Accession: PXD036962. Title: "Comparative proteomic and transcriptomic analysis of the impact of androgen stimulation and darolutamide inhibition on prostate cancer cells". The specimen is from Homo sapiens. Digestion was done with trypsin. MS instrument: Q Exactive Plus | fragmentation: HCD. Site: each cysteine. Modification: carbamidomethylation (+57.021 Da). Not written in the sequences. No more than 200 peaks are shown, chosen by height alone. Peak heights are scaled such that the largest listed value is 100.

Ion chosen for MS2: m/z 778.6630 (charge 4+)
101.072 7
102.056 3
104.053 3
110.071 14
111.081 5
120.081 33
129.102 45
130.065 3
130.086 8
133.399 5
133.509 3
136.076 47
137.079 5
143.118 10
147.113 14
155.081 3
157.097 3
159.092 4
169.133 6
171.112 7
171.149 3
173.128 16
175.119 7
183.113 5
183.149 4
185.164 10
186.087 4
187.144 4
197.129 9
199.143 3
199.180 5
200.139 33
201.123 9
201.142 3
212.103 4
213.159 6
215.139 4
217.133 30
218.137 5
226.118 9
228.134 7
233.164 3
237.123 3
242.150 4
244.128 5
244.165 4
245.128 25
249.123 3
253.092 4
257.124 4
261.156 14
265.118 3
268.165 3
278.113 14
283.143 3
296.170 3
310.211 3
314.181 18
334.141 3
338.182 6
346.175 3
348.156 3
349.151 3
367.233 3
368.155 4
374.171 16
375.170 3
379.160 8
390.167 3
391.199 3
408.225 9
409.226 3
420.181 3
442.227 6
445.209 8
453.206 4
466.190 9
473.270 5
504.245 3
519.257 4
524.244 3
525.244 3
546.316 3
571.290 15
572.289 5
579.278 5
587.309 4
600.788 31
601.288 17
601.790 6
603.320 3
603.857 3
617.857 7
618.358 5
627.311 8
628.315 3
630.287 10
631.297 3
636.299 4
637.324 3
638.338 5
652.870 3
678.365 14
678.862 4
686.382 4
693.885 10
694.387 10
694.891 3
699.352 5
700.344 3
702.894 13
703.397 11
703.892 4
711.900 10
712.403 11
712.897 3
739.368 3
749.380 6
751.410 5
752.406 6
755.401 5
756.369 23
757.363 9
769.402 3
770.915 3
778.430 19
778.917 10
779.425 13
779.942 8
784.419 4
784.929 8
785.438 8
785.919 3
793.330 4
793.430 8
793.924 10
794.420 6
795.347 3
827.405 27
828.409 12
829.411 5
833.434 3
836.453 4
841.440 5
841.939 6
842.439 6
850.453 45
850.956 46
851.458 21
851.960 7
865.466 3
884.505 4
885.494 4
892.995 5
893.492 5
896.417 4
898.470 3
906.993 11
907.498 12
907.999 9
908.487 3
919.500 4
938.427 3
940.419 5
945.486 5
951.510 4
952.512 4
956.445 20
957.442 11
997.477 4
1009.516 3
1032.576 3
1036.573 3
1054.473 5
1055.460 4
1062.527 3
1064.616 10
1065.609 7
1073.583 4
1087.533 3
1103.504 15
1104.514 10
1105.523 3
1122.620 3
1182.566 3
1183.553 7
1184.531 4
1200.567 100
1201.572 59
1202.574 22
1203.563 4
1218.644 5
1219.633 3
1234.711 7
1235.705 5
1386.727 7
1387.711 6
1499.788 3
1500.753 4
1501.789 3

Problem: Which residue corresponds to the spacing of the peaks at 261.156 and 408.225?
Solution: The interval measures 147.069 and matches phenylalanine (F), residue mass 147.068.

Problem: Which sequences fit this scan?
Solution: AKNPTDKPVIGISTYNIVPFEAGQYFNK [99%]

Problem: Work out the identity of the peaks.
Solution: 1200.567 = y10, 1201.572 = y10 isotope, 136.076 = Imm-Y, 850.956 = b16^2+ isotope, 129.102 = y1-H2O, 850.453 = b16^2+, 200.139 = b2, 120.081 = Imm-F, 600.788 = y10^2+, 217.133 = int PF-CO, 827.405 = y7, 245.128 = int PF, 756.369 = y6, 1202.574 = y10 2nd isotope, 851.458 = b16^2+ 2nd isotope, 956.445 = y8, 314.181 = b3, 601.288 = y10^2+ isotope, 374.171 = int PFE, 1103.504 = y9, 571.290 = y4, 278.113 = int YN, 147.113 = y1, 261.156 = y2, 702.894 = b14-H2O^2+, 828.409 = y7 isotope, 907.498 = b17^2+ isotope, 906.993 = b17^2+, 703.397 = b14-H2O^2+ isotope, 712.403 = b14^2+ isotope, 957.442 = y8 isotope, 143.118 = int IG-CO, 630.287 = int PFEAGQ, 185.164 = int VI-CO, 711.900 = b14^2+, 1064.616 = b10, 1104.514 = y9 isotope, 197.129 = int PV, 907.999 = b17^2+ 2nd isotope, 466.190 = int STYN, 408.225 = y3, 130.086 = y1-NH3, 627.311 = b6, 379.160 = int TYN, 445.209 = int PFEA, 793.430 = b15^2+, 784.929 = b15-NH3^2+, 785.438 = b15-NH3^2+ isotope, 171.112 = int IG, 101.072 = Imm-Q, 228.134 = int NI, 1183.553 = y10-NH3, 617.857 = b12^2+, 851.960 = b16^2+ 3rd isotope, 1234.711 = b12, 213.159 = int VI, 601.790 = y10^2+ 2nd isotope, 169.133 = int PV-CO, 841.939 = b16-NH3^2+, 442.227 = int PTDK, 842.439 = b16-NH3^2+ isotope, 618.358 = b12^2+ isotope, 218.137 = int PF-CO isotope, 699.352 = y5, 572.289 = y4 isotope, 841.440 = b16-H2O^2+, 244.128 = y2-NH3, 1235.705 = b12 isotope, 829.411 = y7 2nd isotope, 183.113 = b2-NH3, 755.401 = b7, 137.079 = Imm-Y isotope, 186.087 = int GQ, 784.419 = b15-H2O^2+, 951.510 = b9, 212.103 = int NP, 952.512 = b9 isotope, 257.124 = int AGQ, 703.892 = b14-H2O^2+ 2nd isotope, 237.123 = int TY-CO, 310.211 = int PVI, 348.156 = int FEA, 652.870 = b13-NH3^2+, 367.233 = int PVIG, 265.118 = int TY, 409.226 = y3 isotope, 201.142 = b2 isotope, 391.199 = y3-NH3, 1182.566 = y10-H2O, 1105.523 = y9 2nd isotope, 296.170 = b3-H2O, 898.470 = b17-NH3^2+, 349.151 = int GQY, 938.427 = y8-H2O, 628.315 = b6 isotope, 102.056 = Imm-E
Probable second peptide in the scan: SLHDALCVLAQTVK (2+, m/z 777.92): 201.123 = b2, 338.182 = b3, 453.206 = b4, 524.244 = b5, 1009.516 = b9